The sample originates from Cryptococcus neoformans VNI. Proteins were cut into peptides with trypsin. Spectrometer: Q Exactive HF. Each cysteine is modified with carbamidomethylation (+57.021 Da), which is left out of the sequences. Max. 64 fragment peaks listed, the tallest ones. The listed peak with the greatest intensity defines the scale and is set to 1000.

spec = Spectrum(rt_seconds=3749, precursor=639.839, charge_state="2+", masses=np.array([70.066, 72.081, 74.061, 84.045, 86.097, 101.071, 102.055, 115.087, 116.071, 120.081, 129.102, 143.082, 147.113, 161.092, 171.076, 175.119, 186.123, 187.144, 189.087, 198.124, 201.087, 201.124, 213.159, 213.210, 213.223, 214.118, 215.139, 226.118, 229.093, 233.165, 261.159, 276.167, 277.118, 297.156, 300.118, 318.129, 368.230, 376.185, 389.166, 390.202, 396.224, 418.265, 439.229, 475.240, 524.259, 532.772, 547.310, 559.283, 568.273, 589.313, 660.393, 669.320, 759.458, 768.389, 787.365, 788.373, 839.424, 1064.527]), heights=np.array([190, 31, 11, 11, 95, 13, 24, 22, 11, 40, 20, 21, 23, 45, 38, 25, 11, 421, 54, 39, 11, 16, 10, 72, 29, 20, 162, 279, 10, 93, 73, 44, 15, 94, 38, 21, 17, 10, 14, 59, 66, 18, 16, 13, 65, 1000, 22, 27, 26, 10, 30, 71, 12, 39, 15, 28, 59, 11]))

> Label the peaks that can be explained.
imm. P at 70.066 | imm. V at 72.081 | a1 at 74.061 | imm. E-H2O at 84.045 | imm. L/I at 86.097 | imm. Q at 101.071 | imm. E at 102.055 | y1 at 175.119 | a2 at 187.144 | int(PQ-CO) at 198.124 | int(VT) at 201.124 | b2 at 215.139 | int(PQ) at 226.118 | y2 at 276.167 | int(PQA) at 297.156 | y6-NH3++ at 376.185 | int(PQAV) at 396.224 | y3 at 439.229 | y8-H2O++ at 475.240 | y9-NH3++ at 524.259 | y9++ at 532.772 | y4 at 568.273 | y10++ at 589.313 | y5 at 669.320 | y6 at 768.389 | y7 at 839.424 | y9 at 1064.527

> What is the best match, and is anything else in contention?
TLPQAVTEYTR - very strong

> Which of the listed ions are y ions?
y1, y2, y3, y4, y5, y6, y7, y9 and y10.

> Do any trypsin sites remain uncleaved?
There are none.

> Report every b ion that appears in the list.
b2.